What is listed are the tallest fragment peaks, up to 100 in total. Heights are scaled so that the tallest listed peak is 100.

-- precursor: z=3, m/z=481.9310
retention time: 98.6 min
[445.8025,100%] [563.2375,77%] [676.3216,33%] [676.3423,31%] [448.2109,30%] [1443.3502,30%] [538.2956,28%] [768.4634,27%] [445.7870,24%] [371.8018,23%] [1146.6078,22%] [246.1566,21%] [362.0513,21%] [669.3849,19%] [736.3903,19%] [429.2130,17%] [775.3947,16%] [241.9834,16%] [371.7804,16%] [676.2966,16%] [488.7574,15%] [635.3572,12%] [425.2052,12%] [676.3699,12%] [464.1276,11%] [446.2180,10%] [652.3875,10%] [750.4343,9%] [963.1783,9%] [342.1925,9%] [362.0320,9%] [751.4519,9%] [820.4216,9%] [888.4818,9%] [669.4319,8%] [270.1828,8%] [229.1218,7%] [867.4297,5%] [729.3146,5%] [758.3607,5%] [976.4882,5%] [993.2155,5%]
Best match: NQVTLLVLDSDAR
Est. probability: 99%
Next best: n/a
Modifications: none; Chemical formula: C61H106N18O22; Calculated mass: 1442.7729 Da; Precursor mass error: -1.2 ppm; Organism: Fasciola hepatica; Order not shown by the fragments: N1-L5, S10-D11, A12-R13
Explained peaks: y2+ (246.1566); y4+ (448.2109); b5-H2O+ (538.2956); y5+ (563.2375); b6+ (669.3849); y6+ (676.3216); y7-NH3+ (758.3607); b7+ (768.4634); y7+ (775.3947); y8+ (888.4818)

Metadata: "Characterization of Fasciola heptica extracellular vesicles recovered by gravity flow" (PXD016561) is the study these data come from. Organism(s): Fasciola hepatica. Experimental condition: material: extracellular vesicles from excretory-secretory products; time: adult stage, 5 h culture; extract: gravity flow dialysis isolation. Protease: trypsin.